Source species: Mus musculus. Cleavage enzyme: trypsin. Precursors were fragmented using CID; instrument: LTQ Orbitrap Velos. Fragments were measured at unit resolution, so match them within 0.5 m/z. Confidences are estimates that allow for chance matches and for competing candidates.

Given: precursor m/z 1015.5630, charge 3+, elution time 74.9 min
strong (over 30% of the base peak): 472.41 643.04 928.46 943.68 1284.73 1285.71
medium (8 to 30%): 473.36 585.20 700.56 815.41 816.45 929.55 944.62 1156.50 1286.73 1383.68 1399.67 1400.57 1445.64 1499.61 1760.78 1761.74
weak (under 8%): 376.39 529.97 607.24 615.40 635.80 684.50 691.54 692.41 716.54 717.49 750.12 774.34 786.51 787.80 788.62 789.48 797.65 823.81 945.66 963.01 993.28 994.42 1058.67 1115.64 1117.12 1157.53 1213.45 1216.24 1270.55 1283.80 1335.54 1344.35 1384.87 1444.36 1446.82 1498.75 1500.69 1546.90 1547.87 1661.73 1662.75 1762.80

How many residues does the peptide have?
Residues: 21.

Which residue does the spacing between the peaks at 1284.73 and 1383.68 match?
Spacing 98.95 -> valine (V), residue mass 99.07.

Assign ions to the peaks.
| m/z | ion |
|---|---|
| 943.68 | y4 |
| 472.41 | y4^2 |
| 1058.67 | y5 |
| 529.97 | y5^2 |
| 1284.73 | y7 |
| 643.04 | y7^2 |
| 1383.68 | y8 |
| 692.41 | y8^2 |
| 1546.90 | y9 |
| 1115.64 | y15^2 |
| 615.40 | b4 |
| 815.41 | b6 |
| 928.46 | b7 |
| 1156.50 | b8 |
| 1213.45 | b9 |
| 1270.55 | b10 |
| 635.80 | b10^2 |
| 1399.67 | b11 |
| 700.56 | b11^2 |
| 1498.75 | b12 |
| 1661.73 | b13 |
| 1760.78 | b14 |
| 816.45 | b6+i |
| 944.62 | y4+i |
| 1157.53 | b8+i |
| 1285.71 | y7+i |
| 1384.87 | y8+i |
| 1400.57 | b11+i |
| 1547.87 | y9+i |
| 1761.74 | b14+i |

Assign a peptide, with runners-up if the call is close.
  [TMT6plex]-EQGATVLC[Nethylmaleimide]GGEVYVPEDPK[TMT6plex]LK[TMT6plex] (prob. 99%)

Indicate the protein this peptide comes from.
4-trimethylaminobutyraldehyde dehydrogenase (Aldh9a1, Q9JLJ2), residues 348 to 368.

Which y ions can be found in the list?
y4, y5, y7, y8, y9 and y15.

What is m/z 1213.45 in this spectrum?
Ion: b9. m/z: 1213.45. Corresponds to the first 9 residues (EQGATVLCG), charge 1+.

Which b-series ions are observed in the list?
b4, b6, b7, b8, b9, b10, b11, b12, b13 and b14.